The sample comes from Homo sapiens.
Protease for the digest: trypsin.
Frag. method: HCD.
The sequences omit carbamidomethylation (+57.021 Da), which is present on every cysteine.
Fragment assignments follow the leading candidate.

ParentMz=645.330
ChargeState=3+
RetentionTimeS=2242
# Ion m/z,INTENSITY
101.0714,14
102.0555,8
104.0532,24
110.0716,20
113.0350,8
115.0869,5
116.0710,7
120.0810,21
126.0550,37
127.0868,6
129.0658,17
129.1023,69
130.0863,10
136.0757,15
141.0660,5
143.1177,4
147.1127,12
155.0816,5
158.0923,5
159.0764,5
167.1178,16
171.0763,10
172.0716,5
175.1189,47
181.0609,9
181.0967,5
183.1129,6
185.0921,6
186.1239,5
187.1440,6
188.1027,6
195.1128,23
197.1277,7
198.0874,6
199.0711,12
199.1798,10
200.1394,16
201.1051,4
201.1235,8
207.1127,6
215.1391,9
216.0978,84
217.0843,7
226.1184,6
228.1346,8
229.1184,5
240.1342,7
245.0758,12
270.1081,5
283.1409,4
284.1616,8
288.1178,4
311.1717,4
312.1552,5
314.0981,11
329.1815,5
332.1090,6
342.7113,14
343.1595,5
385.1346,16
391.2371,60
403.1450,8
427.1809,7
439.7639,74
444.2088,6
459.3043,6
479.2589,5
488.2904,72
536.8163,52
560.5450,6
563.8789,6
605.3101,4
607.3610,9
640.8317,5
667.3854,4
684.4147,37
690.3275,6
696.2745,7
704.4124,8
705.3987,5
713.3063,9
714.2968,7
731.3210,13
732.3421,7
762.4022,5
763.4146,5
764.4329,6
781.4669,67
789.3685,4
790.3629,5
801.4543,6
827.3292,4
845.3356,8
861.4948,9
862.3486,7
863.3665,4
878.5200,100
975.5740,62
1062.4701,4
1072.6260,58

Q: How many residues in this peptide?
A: Peptide length = 18 residues.

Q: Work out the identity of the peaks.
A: 101.0714 is Imm-Q; 102.0555 is Imm-E; 104.0532 is Imm-M; 141.0660 is SA-H2O internal; 158.0923 is y1-NH3; 159.0764 is SA internal; 167.1178 is PP-CO internal; 175.1189 is y1; 188.1027 is a2; 195.1128 is PP internal; 198.0874 is b2-H2O; 199.0711 is b2-NH3; 200.1394 is NI-CO internal; 201.1235 is ID-CO internal; 216.0978 is b2; 226.1184 is PQ internal; 228.1346 is NI internal; 229.1184 is ID internal; 245.0758 is DE internal; 270.1081 is ESA-H2O internal; 283.1409 is PQG internal; 288.1178 is ESA internal; 311.1717 is b3-H2O; 312.1552 is b3-NH3; 314.0981 is DES-H2O internal; 329.1815 is b3; 332.1090 is DES internal; 342.7113 is y6^2+; 343.1595 is NID internal; 391.2371 is y7^2+; 403.1450 is DESA internal; 427.1809 is b4-NH3; 439.7639 is y8^2+; 444.2088 is b4; 459.3043 is y4; 479.2589 is PPQGV internal; 488.2904 is y9^2+; 536.8163 is y10^2+; 667.3854 is y6-NH3; 684.4147 is y6; 713.3063 is b7-H2O; 714.2968 is b7-NH3; 731.3210 is b7; 781.4669 is y7; 845.3356 is b8-NH3; 861.4948 is y8-NH3; 878.5200 is y8; 975.5740 is y9; 1072.6260 is y10

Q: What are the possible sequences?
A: TNIDESAMPPPPPQGVKR (99%)

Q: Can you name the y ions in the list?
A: y1, y4, y6, y7, y8, y9 and y10.